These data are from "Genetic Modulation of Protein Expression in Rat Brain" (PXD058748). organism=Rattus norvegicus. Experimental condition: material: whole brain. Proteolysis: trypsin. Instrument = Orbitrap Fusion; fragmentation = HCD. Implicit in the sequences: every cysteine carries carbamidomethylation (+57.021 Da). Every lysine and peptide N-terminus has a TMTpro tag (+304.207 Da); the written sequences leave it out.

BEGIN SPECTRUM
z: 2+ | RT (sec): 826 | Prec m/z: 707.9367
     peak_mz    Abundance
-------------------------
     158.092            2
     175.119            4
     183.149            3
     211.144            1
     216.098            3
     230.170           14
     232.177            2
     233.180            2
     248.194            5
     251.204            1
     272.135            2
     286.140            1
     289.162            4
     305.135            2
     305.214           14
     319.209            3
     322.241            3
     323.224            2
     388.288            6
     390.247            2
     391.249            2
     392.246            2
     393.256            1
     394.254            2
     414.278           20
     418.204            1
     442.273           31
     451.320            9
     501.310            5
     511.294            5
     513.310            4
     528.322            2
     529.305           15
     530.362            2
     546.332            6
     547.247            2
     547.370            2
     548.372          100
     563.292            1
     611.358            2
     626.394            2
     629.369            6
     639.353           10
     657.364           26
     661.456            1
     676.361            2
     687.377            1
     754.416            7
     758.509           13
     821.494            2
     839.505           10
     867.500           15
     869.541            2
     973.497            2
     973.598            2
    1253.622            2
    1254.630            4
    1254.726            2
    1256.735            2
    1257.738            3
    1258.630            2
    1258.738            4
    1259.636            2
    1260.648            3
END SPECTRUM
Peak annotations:
m/z 451.320: y1+ +K
m/z 548.372: y2+ +P
m/z 661.456: y3+ +I
m/z 758.509: y4+ +P
m/z 973.598: y6+ +SQ
m/z 442.273: b1+ +H
m/z 529.305: b2+ +S
m/z 657.364: b3+ +Q
m/z 754.416: b4+ +P
m/z 867.500: b5+ +I
m/z 530.362: y2-H2O+
m/z 869.541: y5-NH3+
m/z 511.294: b2-H2O+
m/z 639.353: b3-H2O+
m/z 414.278: a1+
m/z 501.310: a2+
m/z 629.369: a3+
m/z 839.505: a5+
m/z 183.149: int PI-CO
m/z 211.144: int PI
m/z 216.098: int SQ
m/z 305.214: whole tag
Sequence: HSQPIPK [almost certain, 99%]
Formula: C52[13C]14H109N13[15N]4O16
Error: -0.1 ppm
Share of listed intensity explained: 72%
Cleavages seen: 6 of 6
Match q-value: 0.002
Protein: Pirin (Pir, Q5M827)
Residues: 182-188
Species: Rattus norvegicus
Neutral mass: 1413.859 Da
Stretches of unproven order: none
Likely interfering peptide: HALLEEENR (2+), giving y1+ 175.119, y2+ 289.162, y3+ 418.204, b2+ 513.310, y4+ 547.247, b3+ 626.394, y8+ 973.497